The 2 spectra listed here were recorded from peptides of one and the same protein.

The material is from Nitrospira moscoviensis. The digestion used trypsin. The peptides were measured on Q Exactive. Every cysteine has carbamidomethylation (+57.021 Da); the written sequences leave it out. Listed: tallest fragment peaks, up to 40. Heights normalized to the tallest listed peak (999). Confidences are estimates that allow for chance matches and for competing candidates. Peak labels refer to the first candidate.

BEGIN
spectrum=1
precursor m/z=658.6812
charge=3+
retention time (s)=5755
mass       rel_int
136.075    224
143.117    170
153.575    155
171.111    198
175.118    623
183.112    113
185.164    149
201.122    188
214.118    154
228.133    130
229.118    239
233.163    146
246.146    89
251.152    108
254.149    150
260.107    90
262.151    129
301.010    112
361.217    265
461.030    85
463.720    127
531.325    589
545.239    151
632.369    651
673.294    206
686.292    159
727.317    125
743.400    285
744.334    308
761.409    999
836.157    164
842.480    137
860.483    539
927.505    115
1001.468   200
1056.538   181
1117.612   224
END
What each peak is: [(175.118, "y1 +R"), (262.151, "y2 +S"), (361.217, "y3 +V"), (531.325, "y5 +GL"), (632.369, "y6 +T"), (761.409, "y7 +E"), (860.483, "y8 +V"), (1117.612, "y11 +SGL"), (545.239, "b5"), (673.294, "b6 +Q"), (744.334, "b7 +A"), (1001.468, "b10 +LSG"), (743.400, "y7-H2O"), (842.480, "y8-H2O"), (727.317, "b7-NH3"), (171.111, "a2"), (183.112, "internal LS-H2O"), (201.122, "internal LS"), (229.118, "internal VE"), (260.107, "internal MQ")]
Leading candidate: TPNTMQALSGLVETGLVSR, very high, 99%

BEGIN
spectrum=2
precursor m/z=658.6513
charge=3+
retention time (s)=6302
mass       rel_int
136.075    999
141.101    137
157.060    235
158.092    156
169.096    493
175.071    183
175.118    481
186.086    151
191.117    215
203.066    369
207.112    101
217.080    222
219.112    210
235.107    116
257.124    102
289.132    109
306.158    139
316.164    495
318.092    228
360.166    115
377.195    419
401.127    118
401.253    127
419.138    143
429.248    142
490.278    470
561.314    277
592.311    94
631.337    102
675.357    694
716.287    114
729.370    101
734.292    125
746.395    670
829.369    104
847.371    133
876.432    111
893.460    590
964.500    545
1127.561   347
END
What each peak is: [(175.118, "y1 +R"), (306.158, "y2 +M"), (377.195, "y3 +A"), (490.278, "y4 +L"), (561.314, "y5 +A"), (675.357, "y6 +N"), (746.395, "y7 +A"), (893.460, "y8 +F"), (964.500, "y9 +A"), (1127.561, "y10 +Y"), (203.066, "b2 +SD"), (318.092, "b3 +D"), (419.138, "b4 +T"), (734.292, "b7 +PAF"), (847.371, "b8 +L"), (158.092, "y1-NH3"), (289.132, "y2-NH3"), (360.166, "y3-NH3"), (729.370, "y7-NH3"), (876.432, "y8-NH3"), (401.127, "b4-H2O"), (716.287, "b7-H2O"), (829.369, "b8-H2O"), (175.071, "a2"), (141.101, "internal PA-CO"), (169.096, "internal PA"), (186.086, "internal AN"), (191.117, "internal AF-CO"), (207.112, "internal YA-CO"), (217.080, "internal DT"), (219.112, "internal AF"), (235.107, "internal YA"), (257.124, "internal ANA"), (316.164, "internal PAF"), (429.248, "internal PAFL"), (592.311, "internal PAFLY"), (136.075, "immonium Y")]
Leading candidate: SDDTPAFLYAFANALAMR, very high, 99%

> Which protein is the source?
Putative (Glutamate-ammonia-ligase) adenylyltransferase, subunit A (Modular protein) (NITMOv2_1289, A0A0K2GAU2).

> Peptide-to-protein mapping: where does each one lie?
SDDTPAFLYAFANALAMR (221-238), TPNTMQALSGLVETGLVSR (650-668).

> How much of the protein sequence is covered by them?
A total of 37 of 751 residues (5%).